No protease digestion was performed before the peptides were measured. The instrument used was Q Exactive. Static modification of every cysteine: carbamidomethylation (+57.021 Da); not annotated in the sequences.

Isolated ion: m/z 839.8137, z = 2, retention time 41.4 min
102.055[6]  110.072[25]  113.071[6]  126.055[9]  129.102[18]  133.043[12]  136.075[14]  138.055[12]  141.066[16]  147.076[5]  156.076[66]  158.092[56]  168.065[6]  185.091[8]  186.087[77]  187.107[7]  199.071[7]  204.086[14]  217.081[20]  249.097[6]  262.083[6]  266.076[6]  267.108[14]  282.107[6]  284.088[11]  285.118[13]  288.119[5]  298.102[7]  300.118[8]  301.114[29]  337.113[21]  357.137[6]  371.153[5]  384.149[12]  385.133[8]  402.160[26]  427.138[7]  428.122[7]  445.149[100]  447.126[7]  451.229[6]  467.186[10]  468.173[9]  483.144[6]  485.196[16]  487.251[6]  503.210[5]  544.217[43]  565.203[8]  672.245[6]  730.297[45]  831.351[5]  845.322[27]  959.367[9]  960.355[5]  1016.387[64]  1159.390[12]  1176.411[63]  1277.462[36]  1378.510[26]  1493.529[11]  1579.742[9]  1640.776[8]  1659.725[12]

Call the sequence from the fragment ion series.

The precursor sits at m/z 839.8137 with charge 2+, so the neutral mass is 1677.613 Da.

The y series is read from the C-terminus and starts from water plus a proton (19.018):
y1 156.076: +137.058 = H
y2 285.118: +129.042 = E
y3 445.149: +160.031 = C(+57.02)
y4 544.217: +99.068 = V
y5 730.297: +186.080 = W
y6 845.322: +115.025 = D
y7 959.367: +114.045 = N
y8 1016.387: +57.020 = G
y9 1176.411: +160.024 = C(+57.02)
y10 1277.462: +101.051 = T
y11 1378.510: +101.048 = T
y12 1493.529: +115.019 = D
End of the y ladder to MH+: 185.09 = maybe A + N, or G + Q; order not shown

From the N-terminus, the b series, with one proton (1.007) as its origin:
b2 186.087: +185.080 = maybe A + N, or G + Q; order not shown
b3 301.114: +115.027 = D
b4 402.160: +101.046 = T
b5 503.210: +101.050 = T

The steps fix <gap 185.080>DTTCGNDWVCEH, where a mass stands for residues that they leave open.

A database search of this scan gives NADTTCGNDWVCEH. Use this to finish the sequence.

185.080 Da is NA, whose residues add up to 185.080.
The peptide's calculated mass is 1677.615 Da.

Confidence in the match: confident
Assigned peaks: {"102.055": "Imm-E", "110.072": "Imm-H", "133.043": "Imm-C(cam)", "156.076": "y1", "158.092": "a2", "186.087": "b2", "199.071": "internal-DT-H2O", "217.081": "internal-DT", "262.083": "internal-TC", "267.108": "y2-H2O", "284.088": "b3-NH3", "285.118": "y2", "288.119": "internal-ADT", "301.114": "b3", "384.149": "b4-H2O", "385.133": "b4-NH3", "402.160": "b4", "427.138": "y3-H2O", "445.149": "y3", "447.126": "internal-CGND", "485.196": "b5-H2O", "503.210": "b5", "544.217": "y4", "730.297": "y5", "845.322": "y6", "959.367": "y7", "1016.387": "y8", "1159.390": "y9-NH3", "1176.411": "y9", "1277.462": "y10", "1378.510": "y11", "1493.529": "y12"}